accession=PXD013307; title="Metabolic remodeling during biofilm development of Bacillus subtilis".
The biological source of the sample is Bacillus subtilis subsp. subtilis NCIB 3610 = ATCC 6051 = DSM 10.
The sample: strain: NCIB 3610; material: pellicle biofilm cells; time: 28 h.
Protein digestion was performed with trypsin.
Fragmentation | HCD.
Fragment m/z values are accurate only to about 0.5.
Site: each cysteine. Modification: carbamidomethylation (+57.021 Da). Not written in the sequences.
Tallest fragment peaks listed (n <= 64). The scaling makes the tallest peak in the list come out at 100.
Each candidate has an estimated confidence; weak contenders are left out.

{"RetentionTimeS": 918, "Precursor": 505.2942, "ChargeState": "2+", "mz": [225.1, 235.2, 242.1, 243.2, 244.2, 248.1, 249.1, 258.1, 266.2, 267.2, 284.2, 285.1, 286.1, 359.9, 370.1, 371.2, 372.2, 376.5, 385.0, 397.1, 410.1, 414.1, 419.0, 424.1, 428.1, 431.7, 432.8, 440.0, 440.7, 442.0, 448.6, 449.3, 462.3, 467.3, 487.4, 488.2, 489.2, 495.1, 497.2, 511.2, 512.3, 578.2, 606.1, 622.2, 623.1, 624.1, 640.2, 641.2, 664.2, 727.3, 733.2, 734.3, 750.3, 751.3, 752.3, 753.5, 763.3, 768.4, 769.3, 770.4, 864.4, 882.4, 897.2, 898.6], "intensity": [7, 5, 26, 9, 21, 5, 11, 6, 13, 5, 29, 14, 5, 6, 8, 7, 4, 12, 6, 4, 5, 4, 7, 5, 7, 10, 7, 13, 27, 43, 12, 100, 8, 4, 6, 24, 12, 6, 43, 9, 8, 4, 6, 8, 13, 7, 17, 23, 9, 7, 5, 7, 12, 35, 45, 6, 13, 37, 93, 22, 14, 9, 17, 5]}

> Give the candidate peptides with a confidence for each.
{"IKQENIHK": "confident"}

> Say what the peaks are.
y2	284.2
y3	397.1
y4	511.2
y5	640.2
y6	768.4
b2	242.1
b3	370.1
y2-18	266.2
y6-18	750.3
b2-17	225.1
parent-17^2+	497.2

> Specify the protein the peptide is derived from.
Putative peptide biosynthesis protein YydG (yydG, Q45595), residues 187 to 194.

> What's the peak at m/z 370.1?
That's b3 at m/z 370.1, in other words the first 3 residues (IKQ), charge 1+.

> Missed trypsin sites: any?
n = 1; after K2.

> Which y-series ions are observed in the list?
y2, y3, y4, y5 and y6.